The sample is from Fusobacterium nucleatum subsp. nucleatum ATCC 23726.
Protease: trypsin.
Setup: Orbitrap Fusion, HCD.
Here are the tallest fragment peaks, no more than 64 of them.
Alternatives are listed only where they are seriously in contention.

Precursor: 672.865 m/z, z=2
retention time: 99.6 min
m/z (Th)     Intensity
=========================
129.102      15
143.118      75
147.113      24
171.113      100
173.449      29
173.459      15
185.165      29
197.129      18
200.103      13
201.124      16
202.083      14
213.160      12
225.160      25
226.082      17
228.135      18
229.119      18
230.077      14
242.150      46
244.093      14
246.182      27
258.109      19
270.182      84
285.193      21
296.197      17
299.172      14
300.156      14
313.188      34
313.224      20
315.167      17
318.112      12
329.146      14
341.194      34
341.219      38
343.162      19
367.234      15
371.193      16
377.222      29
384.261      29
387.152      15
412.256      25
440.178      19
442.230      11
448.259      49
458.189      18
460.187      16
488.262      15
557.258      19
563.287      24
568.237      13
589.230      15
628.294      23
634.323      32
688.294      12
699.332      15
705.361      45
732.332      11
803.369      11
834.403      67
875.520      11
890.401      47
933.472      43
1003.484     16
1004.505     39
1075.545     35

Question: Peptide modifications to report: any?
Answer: No, none.

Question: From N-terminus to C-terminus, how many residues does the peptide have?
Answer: Peptide length = 14 residues.

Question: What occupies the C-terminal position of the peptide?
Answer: Lysine, symbol K.

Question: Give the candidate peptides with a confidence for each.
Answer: GLVAAVEAADAMVK (very high)

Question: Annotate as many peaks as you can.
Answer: y1 (147.113), y2 (246.182), y3 (377.222), y4 (448.259), y5 (563.287), y6 (634.323), y7 (705.361), y8 (834.403), y9 (933.472), y10 (1004.505), y11 (1075.545), b2 (171.113), b3 (270.182), b4 (341.219), b5 (412.256), y1-18 (129.102), a2 (143.118), a4 (313.224), a5 (384.261), internal LV-28 (185.165), internal VE-28 (201.124), internal LV (213.160), internal VE (229.119), internal VAA (242.150), internal AAD (258.109), internal AVE (300.156), internal DAM (318.112), internal AADA (329.146), internal AAVE (371.193), internal EAAD (387.152)

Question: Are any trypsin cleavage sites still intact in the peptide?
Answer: There are none.

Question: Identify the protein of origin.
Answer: BMC domain protein (HMPREF0397_1820, D5RF34), residues 17 to 30.

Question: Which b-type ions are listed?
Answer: b2, b3, b4 and b5.